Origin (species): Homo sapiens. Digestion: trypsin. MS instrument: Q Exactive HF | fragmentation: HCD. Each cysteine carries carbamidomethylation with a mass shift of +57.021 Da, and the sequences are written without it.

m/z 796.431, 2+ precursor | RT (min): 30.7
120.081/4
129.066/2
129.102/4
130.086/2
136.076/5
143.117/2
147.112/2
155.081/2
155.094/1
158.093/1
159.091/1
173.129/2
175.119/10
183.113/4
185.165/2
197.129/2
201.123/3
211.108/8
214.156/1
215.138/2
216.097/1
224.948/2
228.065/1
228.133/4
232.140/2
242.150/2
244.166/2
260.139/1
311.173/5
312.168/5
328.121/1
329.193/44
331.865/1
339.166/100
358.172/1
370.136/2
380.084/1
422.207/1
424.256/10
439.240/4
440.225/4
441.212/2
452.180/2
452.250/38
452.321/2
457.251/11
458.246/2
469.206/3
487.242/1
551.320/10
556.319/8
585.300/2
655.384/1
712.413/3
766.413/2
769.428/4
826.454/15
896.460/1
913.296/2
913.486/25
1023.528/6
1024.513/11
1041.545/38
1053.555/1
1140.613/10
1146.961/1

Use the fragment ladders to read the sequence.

The precursor, m/z 796.431 with charge state 2+, has neutral mass 1590.847 Da.

Start at 19.018 (water plus a proton) and follow the y series from the C-terminus:
y1 175.119: +156.101 = R
y2 232.140: +57.021 = G
y3 329.193: +97.053 = P
y4 457.251: +128.058 = Q
y5 556.319: +99.068 = V
y6 655.384: +99.065 = V
y7 712.413: +57.029 = G
y8 769.428: +57.015 = G
y9 826.454: +57.026 = G
y10 913.486: +87.032 = S
y11 1041.545: +128.059 = Q
y12 1140.613: +99.068 = V
From the end of the y ladder to the whole peptide (MH+): 451.24 = a gap of unknown composition

b series | from N-terminus | start H+ (1.007):
b ion 211.108: +210.101 = a gap of unknown composition
b ion 339.166: +128.058 = Q
b ion 452.250: +113.084 = L/I
b ion 551.320: +99.070 = V
b ion 766.413: +215.093 = a gap consistent with N + T, or Q + S

Putting the steps together: [210.101 Da]QLVQSGGGVVQPGR. This is not a full sequence. Read L as L or I.

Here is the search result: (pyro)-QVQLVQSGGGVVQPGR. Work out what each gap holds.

- (pyro)-QV: calculated 210.100, observed 210.101
Peptide mass: 1590.848 Da (calculated).

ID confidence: 99%
Peak assignments: y1 +R = 175.119; y2 +G = 232.140; y3 +P = 329.193; y4 +Q = 457.251; y5 +V = 556.319; y6 +V = 655.384; y7 +G = 712.413; y8 +G = 769.428; y9 +G = 826.454; y10 +S = 913.486; y11 +Q = 1041.545; y12 +V = 1140.613; b2 +(pyro)-QV = 211.108; b3 +Q = 339.166; b4 +L = 452.250; b5 +V = 551.320; b7 +QS = 766.413; y1-NH3 = 158.093; y3-NH3 = 312.168; y4-H2O = 439.240; y4-NH3 = 440.225; y10-NH3 = 896.460; y11-H2O = 1023.528; y11-NH3 = 1024.513; a2 = 183.113; a3 = 311.173; a4 = 424.256; internal-PG = 155.081; internal-QL-CO = 214.156; internal-QS = 216.097; internal-VQ = 228.133; internal-QL = 242.150